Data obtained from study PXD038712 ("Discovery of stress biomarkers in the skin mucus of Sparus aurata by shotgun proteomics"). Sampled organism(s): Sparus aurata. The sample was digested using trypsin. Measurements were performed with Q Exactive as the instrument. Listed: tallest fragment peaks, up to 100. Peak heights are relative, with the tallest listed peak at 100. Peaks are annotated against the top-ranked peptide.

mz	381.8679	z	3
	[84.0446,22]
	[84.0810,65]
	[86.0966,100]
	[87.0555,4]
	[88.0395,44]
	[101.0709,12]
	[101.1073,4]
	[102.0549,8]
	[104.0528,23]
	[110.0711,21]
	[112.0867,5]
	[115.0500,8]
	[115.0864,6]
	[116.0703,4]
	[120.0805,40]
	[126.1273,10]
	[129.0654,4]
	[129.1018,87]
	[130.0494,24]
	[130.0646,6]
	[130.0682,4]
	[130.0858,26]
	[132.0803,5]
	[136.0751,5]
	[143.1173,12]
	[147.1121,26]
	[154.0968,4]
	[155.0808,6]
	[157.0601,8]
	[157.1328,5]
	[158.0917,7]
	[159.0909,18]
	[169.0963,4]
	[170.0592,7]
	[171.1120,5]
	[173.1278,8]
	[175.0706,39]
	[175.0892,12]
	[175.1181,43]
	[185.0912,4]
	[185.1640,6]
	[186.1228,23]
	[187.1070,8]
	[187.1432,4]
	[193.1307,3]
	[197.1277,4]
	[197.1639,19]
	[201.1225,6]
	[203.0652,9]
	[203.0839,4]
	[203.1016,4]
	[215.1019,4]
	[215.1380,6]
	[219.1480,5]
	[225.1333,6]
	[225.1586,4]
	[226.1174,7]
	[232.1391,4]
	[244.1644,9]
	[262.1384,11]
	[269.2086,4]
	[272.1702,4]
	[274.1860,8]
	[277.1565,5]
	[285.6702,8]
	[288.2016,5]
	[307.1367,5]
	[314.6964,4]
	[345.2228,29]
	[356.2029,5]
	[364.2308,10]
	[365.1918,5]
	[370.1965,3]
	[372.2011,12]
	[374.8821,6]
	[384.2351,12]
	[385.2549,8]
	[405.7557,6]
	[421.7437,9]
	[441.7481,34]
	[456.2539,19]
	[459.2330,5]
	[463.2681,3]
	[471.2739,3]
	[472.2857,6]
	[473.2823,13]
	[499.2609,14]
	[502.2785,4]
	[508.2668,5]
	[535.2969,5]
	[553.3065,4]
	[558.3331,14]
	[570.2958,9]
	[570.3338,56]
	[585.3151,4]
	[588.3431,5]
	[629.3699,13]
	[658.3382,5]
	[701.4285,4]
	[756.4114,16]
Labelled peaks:
  84.0446 Imm-Q-NH3
  84.0810 Imm-K-NH3
  88.0395 a1
  101.0709 Imm-Q
  101.1073 Imm-K
  112.0867 Imm-R-NH3
  158.0917 y1-NH3
  159.0909 Imm-W
  175.0706 a2
  175.1181 y1
  203.0652 b2
  274.1860 y2
  277.1565 y5-NH3²⁺
  285.6702 y5²⁺
  345.2228 y3
  370.1965 y6-NH3²⁺
  372.2011 int. GKW
  456.2539 y4-NH3
  459.2330 int. SGKW
  473.2823 y4
  553.3065 y5-NH3
  570.3338 y5
  756.4114 y6
Peptide: DSGKWPQAVR
Conf.: high, 99%
Modifications: none; Chemical formula: C50H78N16O15; Share of listed intensity explained: 35%; Bonds covered: 7 of 9; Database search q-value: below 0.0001; Organism: Sparus aurata; Precursor neutral mass: 1142.582 Da; Residues whose order the peaks leave open: D1-S2, G3-K4